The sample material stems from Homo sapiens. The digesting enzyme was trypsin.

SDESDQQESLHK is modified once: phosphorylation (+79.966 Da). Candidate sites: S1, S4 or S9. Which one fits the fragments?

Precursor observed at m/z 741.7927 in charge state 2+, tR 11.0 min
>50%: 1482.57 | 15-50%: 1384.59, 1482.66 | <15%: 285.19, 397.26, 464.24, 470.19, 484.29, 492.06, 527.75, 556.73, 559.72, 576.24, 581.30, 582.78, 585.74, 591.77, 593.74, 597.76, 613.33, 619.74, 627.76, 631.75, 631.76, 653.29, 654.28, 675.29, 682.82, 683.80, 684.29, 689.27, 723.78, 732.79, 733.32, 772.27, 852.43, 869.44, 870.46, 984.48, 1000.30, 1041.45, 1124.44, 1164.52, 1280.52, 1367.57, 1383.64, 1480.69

When tested against y9^2 at 576.24 and y10 at 1280.52, the placement at S4 holds and the placement at S1 does not. The fragment evidence, y4 at 484.29, y5 at 613.33 and y7 at 869.44, agrees with S4 but not with S9. The site of modification is S4; the peptide is SDES(ph)DQQESLHK.

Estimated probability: 99%
Fragment matches: y3 at 397.26, y4 at 484.29, y9^2 at 576.24, y10-98^2 at 591.77, y5 at 613.33, b11-98^2 at 619.74, y10-18^2 at 631.75, y11-18^2 at 689.27, precursor-18^2 at 732.79, b7-98 at 772.27, y7-17 at 852.43, y7 at 869.44, y8 at 984.48, y10 at 1280.52, precursor at 1482.57